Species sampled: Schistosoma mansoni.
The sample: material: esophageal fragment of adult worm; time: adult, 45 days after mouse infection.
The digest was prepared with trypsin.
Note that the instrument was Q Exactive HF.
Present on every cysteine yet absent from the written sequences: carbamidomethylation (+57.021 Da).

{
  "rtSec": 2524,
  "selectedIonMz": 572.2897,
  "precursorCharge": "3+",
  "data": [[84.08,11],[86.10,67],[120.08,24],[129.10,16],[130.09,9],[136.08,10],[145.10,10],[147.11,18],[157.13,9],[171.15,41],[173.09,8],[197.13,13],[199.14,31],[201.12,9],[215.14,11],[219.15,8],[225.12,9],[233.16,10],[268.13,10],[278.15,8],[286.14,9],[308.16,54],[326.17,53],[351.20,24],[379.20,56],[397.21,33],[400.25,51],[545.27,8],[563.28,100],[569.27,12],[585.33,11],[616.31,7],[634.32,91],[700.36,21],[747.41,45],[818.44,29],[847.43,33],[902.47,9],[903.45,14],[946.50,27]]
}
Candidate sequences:
1. REPGEITELNLDNSK | low, 60%
Measured neutral mass: 1713.847 Da
Marked peaks: imm. K-NH3 84.08, imm. L/I 86.10, y1-H2O 129.10, y1-NH3 130.09, y1 147.11, b5 569.27
Probably mixed in: VVVFDGQPGVK [z=2] - b2 199.14, y4 400.25, y6 585.33, y7 700.36, y8 847.43, y9 946.50